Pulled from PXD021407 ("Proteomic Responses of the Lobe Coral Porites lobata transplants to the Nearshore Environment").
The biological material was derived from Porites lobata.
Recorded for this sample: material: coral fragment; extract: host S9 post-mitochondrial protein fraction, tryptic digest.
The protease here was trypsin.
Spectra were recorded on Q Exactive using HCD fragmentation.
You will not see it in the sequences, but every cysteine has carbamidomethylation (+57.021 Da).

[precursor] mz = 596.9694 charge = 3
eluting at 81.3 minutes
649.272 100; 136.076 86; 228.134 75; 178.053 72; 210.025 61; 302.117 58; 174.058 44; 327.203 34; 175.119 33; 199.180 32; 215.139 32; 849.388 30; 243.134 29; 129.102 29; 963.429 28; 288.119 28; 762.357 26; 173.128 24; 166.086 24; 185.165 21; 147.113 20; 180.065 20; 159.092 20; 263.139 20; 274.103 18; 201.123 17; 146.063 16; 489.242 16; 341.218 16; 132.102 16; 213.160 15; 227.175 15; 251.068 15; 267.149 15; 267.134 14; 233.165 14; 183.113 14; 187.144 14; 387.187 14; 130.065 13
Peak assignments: y1 +R 175.119, y4 +NAE 489.242, y5 +C 649.272, y6 +I 762.357, y7 +S 849.388, y8 +N 963.429, b2 +IN 228.134, b3 +V 327.203, internal SDA 274.103, internal LSDA 387.187
Sequence: INVLSDALNSICNAER (confidence 0.99)
Modifications: only the fixed ones | Molecular formula: C73H125N23O27S | Precursor mass error: +1.5 ppm | Intensity explained: 31% | Bonds covered: 8 of 15 | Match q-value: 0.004 | Protein: 40S ribosomal protein S15a (PLOB_00035618, A0ABN8MV30) | Position in protein: 4-19 | Order taken from the database: I1-N2, L4-L8, N13-E15